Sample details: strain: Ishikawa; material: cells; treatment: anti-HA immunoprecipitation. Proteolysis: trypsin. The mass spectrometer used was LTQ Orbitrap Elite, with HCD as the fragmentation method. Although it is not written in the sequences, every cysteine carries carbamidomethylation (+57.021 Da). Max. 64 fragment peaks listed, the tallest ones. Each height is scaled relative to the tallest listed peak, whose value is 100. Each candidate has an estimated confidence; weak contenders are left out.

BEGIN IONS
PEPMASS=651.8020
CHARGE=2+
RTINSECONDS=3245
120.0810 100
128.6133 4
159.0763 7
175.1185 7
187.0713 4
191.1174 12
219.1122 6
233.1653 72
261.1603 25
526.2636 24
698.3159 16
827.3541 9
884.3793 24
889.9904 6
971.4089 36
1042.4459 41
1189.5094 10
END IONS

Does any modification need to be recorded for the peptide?
No.

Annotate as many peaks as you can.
{"y1 +R": 175.1185, "y4 +YST": 526.2636, "y6 +GD": 698.3159, "y7 +E": 827.3541, "y8 +G": 884.3793, "y9 +S": 971.4089, "y10 +A": 1042.4459, "y11 +F": 1189.5094, "b2 +LF": 261.1603, "a2": 233.1653, "int(AS)": 159.0763, "int(GE)": 187.0713, "int(FA-CO)": 191.1174, "int(FA)": 219.1122, "F immonium": 120.0810}

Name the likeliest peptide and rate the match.
LFASGEGDYSTR, probability 0.99